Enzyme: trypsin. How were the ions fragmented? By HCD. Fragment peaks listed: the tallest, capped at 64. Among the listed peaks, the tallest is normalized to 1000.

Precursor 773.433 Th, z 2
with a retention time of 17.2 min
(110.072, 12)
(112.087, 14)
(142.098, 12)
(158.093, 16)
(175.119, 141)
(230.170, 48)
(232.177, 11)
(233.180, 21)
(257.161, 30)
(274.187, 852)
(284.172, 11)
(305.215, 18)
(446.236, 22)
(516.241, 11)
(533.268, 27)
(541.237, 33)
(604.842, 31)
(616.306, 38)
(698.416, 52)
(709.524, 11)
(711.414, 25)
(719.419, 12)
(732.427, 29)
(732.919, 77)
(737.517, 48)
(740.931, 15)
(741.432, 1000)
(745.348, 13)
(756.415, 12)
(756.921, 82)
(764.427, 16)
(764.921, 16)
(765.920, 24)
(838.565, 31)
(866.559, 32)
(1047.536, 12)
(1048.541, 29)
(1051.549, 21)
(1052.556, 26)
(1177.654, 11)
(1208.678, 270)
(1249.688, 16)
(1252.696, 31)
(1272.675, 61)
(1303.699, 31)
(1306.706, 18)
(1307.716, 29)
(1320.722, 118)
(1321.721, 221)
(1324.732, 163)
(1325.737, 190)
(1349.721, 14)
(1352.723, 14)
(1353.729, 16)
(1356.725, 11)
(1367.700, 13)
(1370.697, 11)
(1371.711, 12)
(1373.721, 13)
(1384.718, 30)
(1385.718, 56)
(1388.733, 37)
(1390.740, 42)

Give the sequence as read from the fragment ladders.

Converting the precursor at m/z 773.433 (2+) to neutral mass gives 1544.851 Da.

y fragments, read from the C-terminus, starting with one water and one proton (19.018):
y1 175.119: +156.101 = R
y2 274.187: +99.068 = V
y4 446.236: +172.049 = a gap, perhaps D + G
y5 533.268: +87.032 = S
Whole peptide (MH+) minus the last y ion: 1012.59 = a stretch of undetermined residues

In the b series, reading runs from the N-terminus and begins at a proton (1.007):
b1 737.517: +736.510 = K(+304.21) with the terminal +304.21
b2 866.559: +129.042 = E
b? 1272.675: +406.116 = a stretch of undetermined residues
Step from the last b ion to MH+ less water: 255.17 = a gap, perhaps R + V

Given the precursor mass, the b ion at 866.559 and the y ion at 533.268 break bonds that are 147.04 apart: M(+15.99)

What the steps support is [TMTpro]-K[TMTpro]EM[Oxidation]S(172.049 Da)VR; they leave the rest open.

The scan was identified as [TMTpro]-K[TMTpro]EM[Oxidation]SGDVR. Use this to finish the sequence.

Gap 172.049 -> GD (172.048)
Its calculated mass is 1544.848 Da, and the precursor gives 1544.851.

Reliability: 99%
Matched peaks:
parent-CH4SO(2+): 741.432
y2: 274.187
b6-CH4SO: 1208.678
y1: 175.119
b6: 1272.675
b1: 737.517
y6-CH4SO: 616.306
b2: 866.559
a2: 838.565
y2-NH3: 257.161
y5: 533.268
y4: 446.236
tag ion: 305.215
y1-NH3: 158.093
parent-NH3(2+): 764.921
b7-H2O: 1353.729
parent-H2O(2+): 764.427
imm. R-NH3: 112.087
y7-CH4SO: 745.348
a1: 709.524
y5-NH3: 516.241